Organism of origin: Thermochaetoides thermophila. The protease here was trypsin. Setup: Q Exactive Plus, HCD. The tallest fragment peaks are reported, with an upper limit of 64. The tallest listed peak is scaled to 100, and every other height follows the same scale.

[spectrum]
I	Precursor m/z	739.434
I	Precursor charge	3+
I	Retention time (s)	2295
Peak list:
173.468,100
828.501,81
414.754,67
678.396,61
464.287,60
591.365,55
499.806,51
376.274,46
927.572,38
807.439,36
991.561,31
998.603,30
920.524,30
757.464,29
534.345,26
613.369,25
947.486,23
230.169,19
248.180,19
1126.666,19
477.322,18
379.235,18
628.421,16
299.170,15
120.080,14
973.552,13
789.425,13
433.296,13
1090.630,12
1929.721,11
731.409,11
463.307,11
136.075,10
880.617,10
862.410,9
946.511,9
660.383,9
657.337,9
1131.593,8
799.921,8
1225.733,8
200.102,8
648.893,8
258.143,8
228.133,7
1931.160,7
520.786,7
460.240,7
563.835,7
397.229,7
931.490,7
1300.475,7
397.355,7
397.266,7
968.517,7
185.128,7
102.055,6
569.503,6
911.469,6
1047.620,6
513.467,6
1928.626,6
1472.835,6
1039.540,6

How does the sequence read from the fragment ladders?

The precursor sits at m/z 739.434 with charge 3+, so the neutral mass is 2215.280 Da.

Reading from the C-terminal end, the y series starts at water plus a proton (19.018):
y1 376.274: +357.256 = K(+229.16)
y2 477.322: +101.048 = T
y3 534.345: +57.023 = G
y4 591.365: +57.020 = G
y5 678.396: +87.031 = S
y6 807.439: +129.043 = E
y7 920.524: +113.085 = L/I
y8 991.561: +71.037 = A
y9 1090.630: +99.069 = V
Between the last y ion and the whole peptide (MH+): 1125.66 = a gap of unknown composition

b-ion series, N-terminus onward, starting at 1.007 (a proton):
b(n) 628.421: +627.414 = a gap of unknown composition
b(n) 757.464: +129.043 = E
b(n) 828.501: +71.037 = A
b(n) 927.572: +99.071 = V
b(n) 998.603: +71.031 = A
b(n) 1126.666: +128.063 = Q
b(n) 1225.733: +99.067 = V

Reading, N- to C-terminus: <627.414>EAVAQVALESGGTK[TMT6plex] (unresolved stretches are given as masses). L stands for leucine or isoleucine, which have the same mass.

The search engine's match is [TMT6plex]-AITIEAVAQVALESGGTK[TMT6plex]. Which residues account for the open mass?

627.414 Da is [TMT6plex]-AITI, whose residues add up to 627.416.
Total: 2215.283 Da calculated, 2215.280 Da from the precursor.

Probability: 99%
Assignments: b6 (828.501) | y5 (678.396) | y4 (591.365) | y1 (376.274) | b7 (927.572) | y6 (807.439) | y8 (991.561) | b8 (998.603) | y7 (920.524) | b5 (757.464) | y3 (534.345) | tag ion (230.169) | b9 (1126.666) | y2 (477.322) | b4 (628.421) | internal VAQ (299.170) | y8-18 (973.552) | y6-18 (789.425) | y9 (1090.630) | y5-18 (660.383) | b10 (1225.733) | internal AQ (200.102) | internal QV (228.133) | internal AL (185.128) | immonium E (102.055)